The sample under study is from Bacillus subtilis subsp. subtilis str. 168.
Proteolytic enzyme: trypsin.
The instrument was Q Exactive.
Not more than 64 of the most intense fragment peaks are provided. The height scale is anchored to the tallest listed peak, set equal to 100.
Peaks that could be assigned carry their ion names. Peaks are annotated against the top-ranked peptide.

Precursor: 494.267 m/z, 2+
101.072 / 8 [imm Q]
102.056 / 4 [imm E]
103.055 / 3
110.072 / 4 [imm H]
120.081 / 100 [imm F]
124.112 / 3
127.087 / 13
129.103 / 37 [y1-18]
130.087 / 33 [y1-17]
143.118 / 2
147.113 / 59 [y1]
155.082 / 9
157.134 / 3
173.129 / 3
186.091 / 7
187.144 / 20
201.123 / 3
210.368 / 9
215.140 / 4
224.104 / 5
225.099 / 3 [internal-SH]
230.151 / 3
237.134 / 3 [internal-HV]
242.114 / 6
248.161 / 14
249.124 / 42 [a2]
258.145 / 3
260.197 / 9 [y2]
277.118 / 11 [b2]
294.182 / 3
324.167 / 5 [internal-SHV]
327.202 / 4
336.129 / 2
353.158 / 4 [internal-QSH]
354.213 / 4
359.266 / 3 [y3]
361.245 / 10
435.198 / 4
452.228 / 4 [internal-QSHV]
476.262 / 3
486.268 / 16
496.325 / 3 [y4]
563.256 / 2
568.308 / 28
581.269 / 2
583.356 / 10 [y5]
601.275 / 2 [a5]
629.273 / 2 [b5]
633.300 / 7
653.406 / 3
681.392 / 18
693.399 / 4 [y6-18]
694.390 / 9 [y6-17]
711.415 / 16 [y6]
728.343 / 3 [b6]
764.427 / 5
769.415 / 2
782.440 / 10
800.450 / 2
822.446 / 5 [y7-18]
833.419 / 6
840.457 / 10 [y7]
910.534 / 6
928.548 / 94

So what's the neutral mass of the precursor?
Result 986.519 Da; calc: (m/z − 1.00728) × 2.

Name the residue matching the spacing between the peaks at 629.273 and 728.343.
The difference is 99.070, which corresponds to valine (V), residue mass 99.068.

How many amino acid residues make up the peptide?
The peptide has 8 residues.

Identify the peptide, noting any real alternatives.
FEQSHVLK
Assignment confidence: 99%

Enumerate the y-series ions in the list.
y1, y2, y3, y4, y5, y6 and y7.

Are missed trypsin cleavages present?
Missed sites: 0.